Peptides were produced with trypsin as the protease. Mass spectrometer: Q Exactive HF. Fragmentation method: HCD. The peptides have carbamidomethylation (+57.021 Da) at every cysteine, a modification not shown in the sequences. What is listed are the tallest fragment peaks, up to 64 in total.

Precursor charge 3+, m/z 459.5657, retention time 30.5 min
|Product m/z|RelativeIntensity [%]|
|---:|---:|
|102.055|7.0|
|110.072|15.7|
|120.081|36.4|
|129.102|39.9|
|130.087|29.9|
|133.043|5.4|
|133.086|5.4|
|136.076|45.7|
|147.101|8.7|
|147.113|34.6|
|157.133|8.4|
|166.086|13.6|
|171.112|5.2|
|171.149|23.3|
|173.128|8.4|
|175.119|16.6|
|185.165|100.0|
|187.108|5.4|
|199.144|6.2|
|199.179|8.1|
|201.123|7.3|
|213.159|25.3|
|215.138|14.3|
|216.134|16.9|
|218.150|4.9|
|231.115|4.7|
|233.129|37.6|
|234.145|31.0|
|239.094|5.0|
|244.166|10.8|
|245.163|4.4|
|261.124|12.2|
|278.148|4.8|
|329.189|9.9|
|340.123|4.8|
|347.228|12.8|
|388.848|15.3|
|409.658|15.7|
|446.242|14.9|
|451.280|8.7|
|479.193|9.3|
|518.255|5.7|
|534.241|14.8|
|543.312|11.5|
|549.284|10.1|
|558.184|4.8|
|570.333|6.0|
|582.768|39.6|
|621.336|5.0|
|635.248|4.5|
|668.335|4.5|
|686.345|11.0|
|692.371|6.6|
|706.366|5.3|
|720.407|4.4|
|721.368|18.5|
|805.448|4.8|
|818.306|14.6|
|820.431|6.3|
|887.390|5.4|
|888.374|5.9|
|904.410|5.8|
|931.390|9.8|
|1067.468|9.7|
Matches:
- VLPYW[Dioxidation]HSDISK - 0.90
Modifications: dioxidation on W5; Error: -1.4 ppm; Explained intensity: 62%; Cleavages seen: 8 of 10; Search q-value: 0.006; Neutral mass: 1375.675 Da
Labelled peaks: 185.165 = a2, 136.076 = Y immonium, 129.102 = y1-H2O, 582.768 = y9²⁺, 233.129 = int PY-CO, 147.113 = y1, 234.145 = y2, 130.087 = y1-NH3, 213.159 = b2, 216.134 = y2-H2O, 110.072 = H immonium, 388.848 = y9³⁺, 534.241 = y8²⁺, 818.306 = int PYW[Dioxidation]HSD, 347.228 = y3, 261.124 = int PY, 686.345 = y6, 549.284 = y5, 1067.468 = y8, 479.193 = int PYW[Dioxidation], 173.128 = int IS-CO, 201.123 = int IS, 904.410 = y7, 887.390 = y7-NH3, 340.123 = int HSD, 668.335 = y6-H2O